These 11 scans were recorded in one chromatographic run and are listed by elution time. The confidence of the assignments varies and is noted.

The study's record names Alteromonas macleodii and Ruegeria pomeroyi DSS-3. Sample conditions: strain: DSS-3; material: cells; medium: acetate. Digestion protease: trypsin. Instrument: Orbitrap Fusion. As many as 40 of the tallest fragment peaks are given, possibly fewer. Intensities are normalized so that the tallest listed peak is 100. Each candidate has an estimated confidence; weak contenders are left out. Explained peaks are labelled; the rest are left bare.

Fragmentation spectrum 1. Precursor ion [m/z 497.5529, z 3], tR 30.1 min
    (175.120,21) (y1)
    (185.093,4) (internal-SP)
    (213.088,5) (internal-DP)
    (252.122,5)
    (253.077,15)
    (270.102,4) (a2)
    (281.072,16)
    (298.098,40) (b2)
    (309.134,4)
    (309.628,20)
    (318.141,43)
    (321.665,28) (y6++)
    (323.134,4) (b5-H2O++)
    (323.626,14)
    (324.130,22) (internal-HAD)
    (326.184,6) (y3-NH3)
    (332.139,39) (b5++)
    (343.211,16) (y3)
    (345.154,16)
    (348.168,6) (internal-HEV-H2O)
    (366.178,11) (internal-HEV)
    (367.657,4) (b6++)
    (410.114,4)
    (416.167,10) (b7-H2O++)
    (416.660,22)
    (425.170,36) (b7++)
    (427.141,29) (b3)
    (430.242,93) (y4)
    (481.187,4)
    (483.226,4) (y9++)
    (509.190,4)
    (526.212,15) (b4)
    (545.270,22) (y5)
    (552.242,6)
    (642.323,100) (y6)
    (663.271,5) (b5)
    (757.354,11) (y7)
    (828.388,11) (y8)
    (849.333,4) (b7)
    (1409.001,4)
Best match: C[Carbamidomethyl]HEVHADPDSPAR
Probability correct: 99%
Calculated monoisotopic mass: 1489.6368 Da
Bond coverage: 10 of 12
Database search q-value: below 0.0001

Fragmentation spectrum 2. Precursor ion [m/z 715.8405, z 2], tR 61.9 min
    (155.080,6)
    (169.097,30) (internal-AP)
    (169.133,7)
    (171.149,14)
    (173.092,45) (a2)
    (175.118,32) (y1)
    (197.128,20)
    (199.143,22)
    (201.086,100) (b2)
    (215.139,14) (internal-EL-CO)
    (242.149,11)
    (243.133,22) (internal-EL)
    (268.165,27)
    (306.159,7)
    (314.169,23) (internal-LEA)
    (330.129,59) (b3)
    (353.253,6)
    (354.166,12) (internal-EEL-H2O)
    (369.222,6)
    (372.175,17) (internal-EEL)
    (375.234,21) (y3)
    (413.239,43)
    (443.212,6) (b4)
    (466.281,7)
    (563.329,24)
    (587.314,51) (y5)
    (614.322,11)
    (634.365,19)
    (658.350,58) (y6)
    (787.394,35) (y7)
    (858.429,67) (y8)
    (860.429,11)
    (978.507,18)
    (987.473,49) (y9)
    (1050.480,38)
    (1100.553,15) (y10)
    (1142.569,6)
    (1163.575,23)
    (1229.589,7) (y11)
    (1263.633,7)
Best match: AEELEAEAPDTVR isolated at M+1
Probability correct: 90%
Calculated monoisotopic mass: 1428.6733 Da
Bond coverage: 9 of 12

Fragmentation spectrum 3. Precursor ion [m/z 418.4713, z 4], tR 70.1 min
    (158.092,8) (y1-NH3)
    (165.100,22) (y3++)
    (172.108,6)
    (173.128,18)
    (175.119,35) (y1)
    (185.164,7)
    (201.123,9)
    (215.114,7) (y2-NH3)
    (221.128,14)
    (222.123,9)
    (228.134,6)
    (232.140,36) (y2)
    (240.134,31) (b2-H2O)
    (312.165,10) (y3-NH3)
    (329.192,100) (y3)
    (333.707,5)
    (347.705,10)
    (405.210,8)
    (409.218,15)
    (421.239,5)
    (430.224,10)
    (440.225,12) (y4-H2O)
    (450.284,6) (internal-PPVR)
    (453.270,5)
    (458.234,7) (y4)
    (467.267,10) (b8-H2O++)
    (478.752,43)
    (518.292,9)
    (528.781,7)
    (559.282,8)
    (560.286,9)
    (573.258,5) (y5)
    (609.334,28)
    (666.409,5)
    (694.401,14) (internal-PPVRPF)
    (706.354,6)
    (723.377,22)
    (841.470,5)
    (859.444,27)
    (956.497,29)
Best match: EKPPVRPFFDEPGR
Probability correct: 90%
Calculated monoisotopic mass: 1669.8576 Da
Bond coverage: 5 of 13
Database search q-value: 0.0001

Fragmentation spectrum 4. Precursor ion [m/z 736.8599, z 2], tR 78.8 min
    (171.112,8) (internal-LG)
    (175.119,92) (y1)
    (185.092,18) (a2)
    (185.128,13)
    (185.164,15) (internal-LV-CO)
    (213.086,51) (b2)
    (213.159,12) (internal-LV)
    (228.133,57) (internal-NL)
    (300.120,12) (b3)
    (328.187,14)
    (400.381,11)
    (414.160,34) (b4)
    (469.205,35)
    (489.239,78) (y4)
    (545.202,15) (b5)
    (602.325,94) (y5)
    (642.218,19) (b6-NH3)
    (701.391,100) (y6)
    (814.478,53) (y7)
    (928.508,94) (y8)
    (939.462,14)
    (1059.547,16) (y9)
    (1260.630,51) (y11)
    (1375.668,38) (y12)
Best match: PDSNMNLVLGQER
Probability correct: 99%
Calculated monoisotopic mass: 1471.7089 Da
Bond coverage: 10 of 12
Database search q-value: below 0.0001

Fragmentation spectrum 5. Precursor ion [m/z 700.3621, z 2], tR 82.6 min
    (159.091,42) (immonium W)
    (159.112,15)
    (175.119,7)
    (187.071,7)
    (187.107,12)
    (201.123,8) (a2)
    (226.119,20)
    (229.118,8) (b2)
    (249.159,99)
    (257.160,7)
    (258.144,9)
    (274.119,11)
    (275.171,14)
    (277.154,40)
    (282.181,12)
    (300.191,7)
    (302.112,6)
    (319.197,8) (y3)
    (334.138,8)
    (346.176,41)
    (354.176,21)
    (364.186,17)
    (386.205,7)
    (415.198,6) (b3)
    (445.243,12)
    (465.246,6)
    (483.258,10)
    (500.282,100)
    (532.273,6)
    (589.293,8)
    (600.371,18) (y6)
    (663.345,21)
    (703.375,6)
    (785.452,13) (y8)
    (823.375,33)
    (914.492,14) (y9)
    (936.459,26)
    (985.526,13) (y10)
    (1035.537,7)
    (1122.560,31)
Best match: IDWAEGQPALTAK
Probability correct: 95%
Calculated monoisotopic mass: 1398.7143 Da
Bond coverage: 6 of 12
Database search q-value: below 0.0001
Likely also present: YLSVIC[Carbamidomethyl]YPQQK (2+), giving y2 at 275.171; b2 at 277.154; b3 at 364.186; y4 at 500.282; y5 at 663.345; y6 at 823.375; y7 at 936.459; y9 at 1122.560

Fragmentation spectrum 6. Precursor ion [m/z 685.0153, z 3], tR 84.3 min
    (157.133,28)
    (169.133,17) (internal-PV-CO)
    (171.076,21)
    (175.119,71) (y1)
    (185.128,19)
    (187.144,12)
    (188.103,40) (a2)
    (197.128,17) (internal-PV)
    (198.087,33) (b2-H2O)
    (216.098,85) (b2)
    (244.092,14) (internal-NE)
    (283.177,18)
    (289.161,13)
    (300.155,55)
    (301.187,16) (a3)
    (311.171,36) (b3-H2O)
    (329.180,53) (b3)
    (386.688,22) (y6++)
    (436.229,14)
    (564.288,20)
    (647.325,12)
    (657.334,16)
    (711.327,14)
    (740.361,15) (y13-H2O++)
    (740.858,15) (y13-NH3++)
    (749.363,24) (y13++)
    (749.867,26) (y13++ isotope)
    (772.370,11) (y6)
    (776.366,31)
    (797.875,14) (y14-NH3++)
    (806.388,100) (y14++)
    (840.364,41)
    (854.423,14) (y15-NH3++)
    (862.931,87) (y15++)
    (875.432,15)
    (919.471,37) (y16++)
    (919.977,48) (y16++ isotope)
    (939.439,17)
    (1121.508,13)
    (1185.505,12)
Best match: NTLLNEPVATLDDRNPDR
Probability correct: 90%
Calculated monoisotopic mass: 2052.0236 Da
Bond coverage: 6 of 17
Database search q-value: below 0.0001

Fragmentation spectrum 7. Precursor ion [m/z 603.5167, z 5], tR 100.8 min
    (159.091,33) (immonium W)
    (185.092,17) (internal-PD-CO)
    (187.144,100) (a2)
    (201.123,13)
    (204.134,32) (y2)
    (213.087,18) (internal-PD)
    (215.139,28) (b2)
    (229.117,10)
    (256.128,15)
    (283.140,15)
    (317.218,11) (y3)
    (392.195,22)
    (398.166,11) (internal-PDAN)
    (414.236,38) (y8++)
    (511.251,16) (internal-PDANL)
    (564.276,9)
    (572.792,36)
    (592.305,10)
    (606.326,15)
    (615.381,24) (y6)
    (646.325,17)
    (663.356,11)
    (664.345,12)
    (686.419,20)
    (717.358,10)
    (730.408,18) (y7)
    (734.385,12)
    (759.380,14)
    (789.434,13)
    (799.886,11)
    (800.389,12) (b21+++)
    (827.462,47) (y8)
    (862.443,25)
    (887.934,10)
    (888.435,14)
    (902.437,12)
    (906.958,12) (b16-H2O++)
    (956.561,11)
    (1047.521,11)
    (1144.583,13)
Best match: TIYALGEHRPEIHPDTWVAPDANLIGK
Probability correct: 60%

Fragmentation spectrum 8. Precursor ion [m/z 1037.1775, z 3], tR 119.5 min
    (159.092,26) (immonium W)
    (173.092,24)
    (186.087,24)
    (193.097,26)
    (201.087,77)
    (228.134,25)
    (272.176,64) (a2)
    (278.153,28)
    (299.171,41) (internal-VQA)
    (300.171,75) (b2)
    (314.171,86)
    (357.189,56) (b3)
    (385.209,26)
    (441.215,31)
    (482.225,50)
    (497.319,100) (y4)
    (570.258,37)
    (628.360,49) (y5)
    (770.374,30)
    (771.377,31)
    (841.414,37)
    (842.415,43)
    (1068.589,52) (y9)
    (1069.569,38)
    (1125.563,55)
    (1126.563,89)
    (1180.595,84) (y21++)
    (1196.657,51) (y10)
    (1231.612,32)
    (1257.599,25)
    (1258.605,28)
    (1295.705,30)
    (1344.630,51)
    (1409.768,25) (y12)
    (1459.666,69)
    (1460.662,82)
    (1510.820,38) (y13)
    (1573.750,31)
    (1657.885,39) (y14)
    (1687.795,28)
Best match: IWGYETPDGSFAQFTNVQAQQLMPRPK
Probability correct: 90%
Calculated monoisotopic mass: 3108.5127 Da
Bond coverage: 10 of 26
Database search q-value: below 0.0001

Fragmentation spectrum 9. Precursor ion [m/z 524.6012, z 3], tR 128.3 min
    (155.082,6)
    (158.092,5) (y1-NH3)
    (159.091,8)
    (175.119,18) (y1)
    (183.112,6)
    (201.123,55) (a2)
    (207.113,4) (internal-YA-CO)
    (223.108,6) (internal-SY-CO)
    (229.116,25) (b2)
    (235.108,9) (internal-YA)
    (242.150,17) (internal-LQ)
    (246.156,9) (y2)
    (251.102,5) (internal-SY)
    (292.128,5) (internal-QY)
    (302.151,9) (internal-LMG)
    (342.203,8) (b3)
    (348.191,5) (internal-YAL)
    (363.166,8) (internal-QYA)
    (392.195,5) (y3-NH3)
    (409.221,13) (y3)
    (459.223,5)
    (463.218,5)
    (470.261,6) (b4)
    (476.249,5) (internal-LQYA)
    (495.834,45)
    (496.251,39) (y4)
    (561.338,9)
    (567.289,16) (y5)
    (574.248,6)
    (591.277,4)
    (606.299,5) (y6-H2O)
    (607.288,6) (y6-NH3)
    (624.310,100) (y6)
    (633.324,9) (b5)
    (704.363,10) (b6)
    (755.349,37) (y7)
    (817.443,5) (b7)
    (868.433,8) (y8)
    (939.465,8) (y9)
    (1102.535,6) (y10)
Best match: DLLQYALMGASYAR
Probability correct: 99%
Calculated monoisotopic mass: 1570.7814 Da
Bond coverage: 12 of 13
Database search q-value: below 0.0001

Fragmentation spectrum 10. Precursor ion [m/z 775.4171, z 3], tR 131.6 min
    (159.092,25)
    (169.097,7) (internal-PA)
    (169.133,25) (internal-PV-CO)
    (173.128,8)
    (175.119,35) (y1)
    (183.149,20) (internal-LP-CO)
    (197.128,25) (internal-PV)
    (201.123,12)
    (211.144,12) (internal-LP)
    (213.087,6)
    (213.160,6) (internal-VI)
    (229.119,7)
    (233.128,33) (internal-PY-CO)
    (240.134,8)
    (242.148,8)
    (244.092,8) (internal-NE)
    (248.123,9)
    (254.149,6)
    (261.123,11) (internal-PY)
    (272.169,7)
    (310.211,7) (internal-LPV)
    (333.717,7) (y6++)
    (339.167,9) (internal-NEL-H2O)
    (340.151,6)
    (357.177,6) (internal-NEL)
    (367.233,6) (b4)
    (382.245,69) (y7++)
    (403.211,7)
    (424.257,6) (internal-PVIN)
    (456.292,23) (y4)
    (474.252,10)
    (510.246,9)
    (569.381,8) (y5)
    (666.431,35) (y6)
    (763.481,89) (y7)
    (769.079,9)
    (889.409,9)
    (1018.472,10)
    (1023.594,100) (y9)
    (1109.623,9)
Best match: GLPVINMGYNELPYPPLPAIR
Probability correct: 90%
Calculated monoisotopic mass: 2323.2399 Da
Bond coverage: 7 of 20
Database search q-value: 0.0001

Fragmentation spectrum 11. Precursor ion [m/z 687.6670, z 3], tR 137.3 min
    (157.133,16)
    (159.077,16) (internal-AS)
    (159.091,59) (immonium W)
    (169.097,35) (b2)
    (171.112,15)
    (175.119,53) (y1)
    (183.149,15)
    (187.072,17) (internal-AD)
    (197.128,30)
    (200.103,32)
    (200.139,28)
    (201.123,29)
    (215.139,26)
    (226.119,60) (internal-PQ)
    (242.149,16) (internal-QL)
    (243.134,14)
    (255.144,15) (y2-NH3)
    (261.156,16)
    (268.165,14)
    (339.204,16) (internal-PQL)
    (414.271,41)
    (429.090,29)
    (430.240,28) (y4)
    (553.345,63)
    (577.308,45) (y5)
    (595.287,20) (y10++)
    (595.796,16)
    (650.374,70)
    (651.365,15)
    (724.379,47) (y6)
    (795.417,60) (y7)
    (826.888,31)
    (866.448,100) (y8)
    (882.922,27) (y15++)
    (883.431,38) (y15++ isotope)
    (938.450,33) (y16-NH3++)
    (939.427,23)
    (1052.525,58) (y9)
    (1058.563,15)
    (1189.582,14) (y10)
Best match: APQLADFEHWAAFFASPR
Probability correct: 99%
Calculated monoisotopic mass: 2059.9904 Da
Bond coverage: 10 of 17
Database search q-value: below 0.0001